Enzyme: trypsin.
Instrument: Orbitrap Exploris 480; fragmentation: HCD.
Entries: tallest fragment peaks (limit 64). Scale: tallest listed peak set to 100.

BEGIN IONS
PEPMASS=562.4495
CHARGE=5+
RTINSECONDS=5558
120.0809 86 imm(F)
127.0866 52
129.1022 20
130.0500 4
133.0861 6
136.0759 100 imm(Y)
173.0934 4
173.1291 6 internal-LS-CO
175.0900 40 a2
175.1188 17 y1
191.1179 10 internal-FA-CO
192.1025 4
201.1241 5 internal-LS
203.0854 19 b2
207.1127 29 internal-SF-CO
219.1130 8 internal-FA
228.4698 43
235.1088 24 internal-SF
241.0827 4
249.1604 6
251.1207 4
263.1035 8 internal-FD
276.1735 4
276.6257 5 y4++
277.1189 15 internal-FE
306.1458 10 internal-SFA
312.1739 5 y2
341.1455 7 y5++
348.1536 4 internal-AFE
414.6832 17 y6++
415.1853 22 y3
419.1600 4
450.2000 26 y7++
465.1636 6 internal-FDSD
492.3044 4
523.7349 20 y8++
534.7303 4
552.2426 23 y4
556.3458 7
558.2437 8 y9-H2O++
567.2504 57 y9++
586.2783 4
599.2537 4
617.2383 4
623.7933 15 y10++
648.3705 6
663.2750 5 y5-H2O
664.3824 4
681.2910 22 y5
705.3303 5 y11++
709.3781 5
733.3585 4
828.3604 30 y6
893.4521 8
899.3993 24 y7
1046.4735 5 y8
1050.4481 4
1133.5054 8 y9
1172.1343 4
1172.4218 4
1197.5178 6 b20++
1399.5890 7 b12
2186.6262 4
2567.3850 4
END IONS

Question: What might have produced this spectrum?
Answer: AMFDSDFKQAEEYLSFAFEHCHR [0.99]

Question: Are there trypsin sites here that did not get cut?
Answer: After K8; 1 in total.

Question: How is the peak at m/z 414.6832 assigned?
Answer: At m/z 414.6832 the ion is y6++, which denotes the last 6 residues (FEHCHR), charge 2+.